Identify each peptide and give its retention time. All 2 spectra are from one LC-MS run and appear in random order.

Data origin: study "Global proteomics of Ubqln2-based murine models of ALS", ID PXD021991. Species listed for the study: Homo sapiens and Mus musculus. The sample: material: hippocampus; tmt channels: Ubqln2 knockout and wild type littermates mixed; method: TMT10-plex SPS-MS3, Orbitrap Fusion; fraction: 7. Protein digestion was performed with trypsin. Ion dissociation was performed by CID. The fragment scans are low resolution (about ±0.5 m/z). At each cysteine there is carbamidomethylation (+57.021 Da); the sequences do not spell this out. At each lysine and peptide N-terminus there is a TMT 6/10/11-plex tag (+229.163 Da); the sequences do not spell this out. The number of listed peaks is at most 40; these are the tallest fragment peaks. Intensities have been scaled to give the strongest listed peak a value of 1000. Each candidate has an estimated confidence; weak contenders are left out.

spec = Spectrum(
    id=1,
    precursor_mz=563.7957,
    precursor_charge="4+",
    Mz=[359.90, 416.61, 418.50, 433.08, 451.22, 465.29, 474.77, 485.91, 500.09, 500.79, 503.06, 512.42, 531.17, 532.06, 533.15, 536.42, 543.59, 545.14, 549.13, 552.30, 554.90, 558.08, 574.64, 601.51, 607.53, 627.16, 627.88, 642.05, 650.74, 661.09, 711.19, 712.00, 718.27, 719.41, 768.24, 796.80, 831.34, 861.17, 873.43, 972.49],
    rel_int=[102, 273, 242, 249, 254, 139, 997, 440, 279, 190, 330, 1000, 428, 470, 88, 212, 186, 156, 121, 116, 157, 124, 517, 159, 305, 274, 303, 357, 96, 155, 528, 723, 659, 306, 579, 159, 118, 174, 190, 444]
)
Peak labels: y3 = 433.08 | y4 = 532.06 | y5 = 661.09 | y6 = 718.27 | y7 = 831.34 | y12++ = 642.05 | b8++ = 485.91 | b11++ = 627.16 | b13++ = 711.19 | b13+++ = 474.77 | b14++ = 768.24 | b15++ = 796.80 | b16++ = 861.17 | b17+++ = 607.53 | b4 or b14+++ = 512.42 | y4 isotope = 533.15 | y6 isotope = 719.41
Suggested sequence: GAPGHALHPGEPALGEVEER
Certainty: very strong, 99%
Elution time: 63.8 minutes

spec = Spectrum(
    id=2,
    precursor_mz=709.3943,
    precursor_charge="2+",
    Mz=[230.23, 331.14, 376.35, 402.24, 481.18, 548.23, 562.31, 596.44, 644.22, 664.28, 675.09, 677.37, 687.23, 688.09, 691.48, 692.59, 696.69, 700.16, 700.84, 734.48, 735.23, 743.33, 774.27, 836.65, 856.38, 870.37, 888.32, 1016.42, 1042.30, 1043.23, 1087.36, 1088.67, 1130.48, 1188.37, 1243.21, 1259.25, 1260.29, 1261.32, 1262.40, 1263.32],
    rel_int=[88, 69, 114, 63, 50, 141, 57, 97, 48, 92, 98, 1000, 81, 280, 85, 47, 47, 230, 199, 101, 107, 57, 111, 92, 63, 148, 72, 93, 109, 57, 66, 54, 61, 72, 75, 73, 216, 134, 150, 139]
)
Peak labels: y5 = 644.22 | y6 = 743.33 | y7 = 856.38 | y9 = 1087.36 | b1 = 331.14 | b3 = 562.31 | b4 = 675.09 | b5 = 774.27 | b6 = 888.32 | b8 = 1130.48 | b6-H2O = 870.37 | y8 or b7 = 1016.42 | p-H2O++ = 700.16
Suggested sequence: TACLVNQNLR
Certainty: very strong, 99%
Elution time: 57.9 minutes